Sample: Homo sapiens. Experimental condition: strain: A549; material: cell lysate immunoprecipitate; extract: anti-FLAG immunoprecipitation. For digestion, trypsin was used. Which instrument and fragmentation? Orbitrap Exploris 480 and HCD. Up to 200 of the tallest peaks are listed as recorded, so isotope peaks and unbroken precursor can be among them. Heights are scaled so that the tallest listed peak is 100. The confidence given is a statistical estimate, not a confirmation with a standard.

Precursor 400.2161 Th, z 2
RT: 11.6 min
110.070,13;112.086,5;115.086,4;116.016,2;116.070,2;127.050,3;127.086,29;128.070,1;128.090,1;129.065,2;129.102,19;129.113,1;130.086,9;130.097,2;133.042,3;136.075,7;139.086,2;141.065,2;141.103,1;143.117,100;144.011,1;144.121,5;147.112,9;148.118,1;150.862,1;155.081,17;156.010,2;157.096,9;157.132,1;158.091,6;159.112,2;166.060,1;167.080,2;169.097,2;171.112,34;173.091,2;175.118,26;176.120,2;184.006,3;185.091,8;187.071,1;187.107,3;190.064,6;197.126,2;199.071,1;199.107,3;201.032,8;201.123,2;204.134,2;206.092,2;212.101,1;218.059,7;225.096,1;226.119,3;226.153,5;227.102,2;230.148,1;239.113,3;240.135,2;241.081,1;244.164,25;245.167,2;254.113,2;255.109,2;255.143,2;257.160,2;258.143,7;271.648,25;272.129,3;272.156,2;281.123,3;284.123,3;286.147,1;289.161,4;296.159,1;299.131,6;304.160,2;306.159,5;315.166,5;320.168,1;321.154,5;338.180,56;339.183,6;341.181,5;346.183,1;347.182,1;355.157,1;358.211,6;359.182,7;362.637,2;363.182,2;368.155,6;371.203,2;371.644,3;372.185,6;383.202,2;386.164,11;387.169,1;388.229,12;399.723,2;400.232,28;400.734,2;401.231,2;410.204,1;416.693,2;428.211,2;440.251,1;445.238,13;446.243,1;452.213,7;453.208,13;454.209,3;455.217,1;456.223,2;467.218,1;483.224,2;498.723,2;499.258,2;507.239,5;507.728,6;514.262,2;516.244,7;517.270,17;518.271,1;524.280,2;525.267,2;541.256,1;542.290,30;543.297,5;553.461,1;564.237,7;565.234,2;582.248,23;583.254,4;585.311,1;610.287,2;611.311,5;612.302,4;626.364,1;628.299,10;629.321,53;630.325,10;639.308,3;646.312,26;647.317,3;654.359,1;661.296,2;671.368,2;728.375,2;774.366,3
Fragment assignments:
147.112 y1
244.164 y2
445.238 y4
542.290 y5
271.648 y5++
629.321 y6
315.166 y6++
171.112 b2
258.143 b3
129.102 y1-H2O
130.086 y1-NH3
226.153 y2-H2O
341.181 y3-NH3
428.211 y4-NH3
524.280 y5-H2O
525.267 y5-NH3
611.311 y6-H2O
306.159 y6-H2O++
240.135 b3-H2O
143.117 a2
230.148 a3
157.096 int SP-CO
159.112 int VS-CO
167.080 int SP-H2O
169.097 int VS-H2O
185.091 int SP
187.107 int VS
212.101 int NP
281.123 int PSN-H2O
299.131 int PSN
386.164 int SPSN
144.121 a2 isotope
245.167 y2 isotope
387.169 int SPSN isotope
446.243 y4 isotope
543.297 y5 isotope
630.325 y6 isotope
Peptide matches:
* AVSPSNPK - 99%
Mods: none; Chemical formula: C34H58N10O12; Share of listed intensity explained: 44%; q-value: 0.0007; Species: Homo sapiens; Residues whose order the peaks leave open: A1-V2, S5-N6